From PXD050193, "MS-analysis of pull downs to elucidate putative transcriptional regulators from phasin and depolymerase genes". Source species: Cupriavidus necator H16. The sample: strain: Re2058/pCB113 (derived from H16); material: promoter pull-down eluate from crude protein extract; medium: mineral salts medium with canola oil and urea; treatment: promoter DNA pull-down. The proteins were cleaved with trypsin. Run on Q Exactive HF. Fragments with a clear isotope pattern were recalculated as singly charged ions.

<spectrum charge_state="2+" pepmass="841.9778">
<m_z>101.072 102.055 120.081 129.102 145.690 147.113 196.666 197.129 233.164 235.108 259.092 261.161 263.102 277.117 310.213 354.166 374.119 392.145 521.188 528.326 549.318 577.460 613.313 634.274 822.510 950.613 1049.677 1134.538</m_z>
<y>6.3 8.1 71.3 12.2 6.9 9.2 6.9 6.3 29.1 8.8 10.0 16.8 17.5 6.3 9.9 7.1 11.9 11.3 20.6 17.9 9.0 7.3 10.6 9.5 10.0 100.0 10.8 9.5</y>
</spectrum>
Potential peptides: {"FDEEIVPVLIPQRK": "high"}
PTMs: none | Molecular formula: C78H127N19O22 | Precursor error: +0.4 ppm | Intensity explained: 74% | Bond coverage: 7 of 13 | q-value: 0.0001 | Measured neutral mass: 1681.941 Da
Ion assignments: y1 +K 147.113, y4 +PQR 528.326, y8 950.613, y9 +V 1049.677, b2 +FD 263.102, b3 +E 392.145, b4 +E 521.188, b5 +I 634.274, y1-H2O 129.102, a2 235.108, int. VP 197.129, int. EE 259.092, int. IVP 310.213, int. DEE 374.119, immonium Q 101.072, immonium E 102.055, immonium F 120.081